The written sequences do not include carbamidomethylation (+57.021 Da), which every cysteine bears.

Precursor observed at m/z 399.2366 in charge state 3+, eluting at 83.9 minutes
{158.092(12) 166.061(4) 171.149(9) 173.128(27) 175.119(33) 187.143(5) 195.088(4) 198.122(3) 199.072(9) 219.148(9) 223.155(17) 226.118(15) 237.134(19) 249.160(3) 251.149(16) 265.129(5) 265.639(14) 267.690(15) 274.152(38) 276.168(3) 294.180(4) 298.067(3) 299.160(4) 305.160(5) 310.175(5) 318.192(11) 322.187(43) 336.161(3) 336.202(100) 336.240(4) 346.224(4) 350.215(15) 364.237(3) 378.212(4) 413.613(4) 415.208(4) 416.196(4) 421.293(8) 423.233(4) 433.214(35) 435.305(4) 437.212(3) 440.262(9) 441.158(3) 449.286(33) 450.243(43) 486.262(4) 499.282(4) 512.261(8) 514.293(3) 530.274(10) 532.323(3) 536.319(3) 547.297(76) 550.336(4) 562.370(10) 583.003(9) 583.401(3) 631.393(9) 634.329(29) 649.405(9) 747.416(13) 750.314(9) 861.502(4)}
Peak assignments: y1 +R 175.119 | y2 +F 322.187 | y3 +Q 450.243 | y4 +P 547.297 | y4(2+) 274.152 | y5 +S 634.329 | y6 +I 747.416 | y8(2+) +HI 499.282 | b3 +VVH 336.202 | b4 +I 449.286 | b5 +I 562.370 | b6 +S 649.405 | y1-17 158.092 | y2-17 305.160 | y3-17 433.214 | y4-17 530.274 | y4-17(2+) 265.639 | b3-18 318.192 | b6-18 631.393 | a2 171.149 | a4 421.293 | PQ-28 internal 198.122 | HI-28 internal 223.155 | PQ internal 226.118 | VH internal 237.134 | HI internal 251.149 | VHI internal 350.215
Candidate: VVHIISPQFR
Chance of being right: 0.99
Modified residues: none; Elemental formula: C56H90N16O13; Theoretical neutral mass: 1194.6873 Da; Explained intensity: 76%; Cleavages seen: 8 of 9; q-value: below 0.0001; Protein match: FAT atypical cadherin 1 (Fat1, A0A1L1SQU7); Residues: 353-362; Species: Mus musculus; Order not shown by the fragments: none

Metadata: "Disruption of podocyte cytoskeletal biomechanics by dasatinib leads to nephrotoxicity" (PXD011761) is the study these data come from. The specimen is from Mus musculus. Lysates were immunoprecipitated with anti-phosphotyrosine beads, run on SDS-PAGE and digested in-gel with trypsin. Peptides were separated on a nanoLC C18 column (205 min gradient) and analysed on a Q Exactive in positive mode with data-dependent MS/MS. Sample details: strain: conditionally immortalized mouse podocyte line; material: differentiated podocytes (cultured cells); treatment: dasatinib; dose: 2 µM; time: 1 h treatment; extract: phosphotyrosine immunoprecipitation, in-gel trypsin digest. Proteins were cut into peptides with trypsin. Instrument: Q Exactive.